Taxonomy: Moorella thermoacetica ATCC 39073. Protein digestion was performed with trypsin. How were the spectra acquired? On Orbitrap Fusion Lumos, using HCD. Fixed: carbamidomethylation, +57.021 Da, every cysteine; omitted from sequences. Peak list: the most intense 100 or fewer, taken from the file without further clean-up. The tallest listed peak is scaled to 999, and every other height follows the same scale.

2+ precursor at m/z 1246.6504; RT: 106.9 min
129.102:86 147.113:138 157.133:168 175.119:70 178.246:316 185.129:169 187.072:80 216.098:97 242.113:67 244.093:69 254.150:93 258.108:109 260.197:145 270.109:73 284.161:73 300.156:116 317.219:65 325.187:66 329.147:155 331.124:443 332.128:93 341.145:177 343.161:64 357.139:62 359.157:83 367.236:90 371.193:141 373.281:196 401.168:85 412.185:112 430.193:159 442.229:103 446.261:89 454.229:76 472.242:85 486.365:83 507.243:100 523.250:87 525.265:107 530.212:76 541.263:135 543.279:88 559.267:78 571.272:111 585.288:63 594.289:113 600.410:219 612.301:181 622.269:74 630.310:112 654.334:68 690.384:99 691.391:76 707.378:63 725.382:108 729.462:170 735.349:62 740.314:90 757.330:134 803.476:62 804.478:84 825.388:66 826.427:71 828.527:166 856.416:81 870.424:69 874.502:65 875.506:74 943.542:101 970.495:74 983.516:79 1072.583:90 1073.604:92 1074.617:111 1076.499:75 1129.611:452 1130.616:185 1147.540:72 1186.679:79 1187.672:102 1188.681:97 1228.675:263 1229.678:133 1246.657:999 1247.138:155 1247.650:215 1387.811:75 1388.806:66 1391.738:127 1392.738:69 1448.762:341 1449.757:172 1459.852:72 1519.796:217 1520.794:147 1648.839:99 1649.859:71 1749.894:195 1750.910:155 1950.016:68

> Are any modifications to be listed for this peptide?
No, nothing to report.

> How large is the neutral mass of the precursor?
First m/z − 1.00728, then × 2: 2491.286 Da.

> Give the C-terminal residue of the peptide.
K = lysine.

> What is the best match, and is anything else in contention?
AIADATSLTEAGYVGEDVENILLK
Reliability: 99%
Other possibilities: none

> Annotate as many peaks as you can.
mz,ion
1129.611,y(10)
1448.762,y(13)
1228.675,y(11)
600.410,y(5)
1519.796,y(14)
373.281,y(3)
1749.894,y(16)
1130.616,y(10) isotope
612.301,b(7)-18
1449.757,y(13) isotope
729.462,y(6)
185.129,b(2)
157.133,a(2)
828.527,y(7)
1750.910,y(16) isotope
1520.794,y(14) isotope
260.197,y(2)
371.193,b(4)
147.113,y(1)
1229.678,y(11) isotope
1391.738,y(12)
300.156,internal-IAD
630.310,b(7)
258.108,internal-ADA
725.382,b(8)-18
525.265,b(6)-18
442.229,b(5)
943.542,y(8)
1648.839,y(15)
216.098,internal-EN-28
1072.583,y(9)
543.279,b(6)
129.102,y(1)-18
401.168,internal-VGED
359.157,internal-ADAT
486.365,y(4)
187.072,internal-AD
826.427,b(9)-18
1392.738,y(12) isotope
244.093,internal-EN
1950.016,y(18)
343.161,internal-VEN

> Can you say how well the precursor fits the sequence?
Calculated m/z 1246.6420 implies an error of +6.8 ppm.

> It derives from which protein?
ATP-dependent Clp protease ATP-binding subunit ClpX (clpX, Q2RL30), residues 138 to 161 (shared; other genes: 1).

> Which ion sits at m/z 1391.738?
The signal at m/z 1391.738 corresponds to y(12), namely the last 12 residues (YVGEDVENILLK), charge 1+.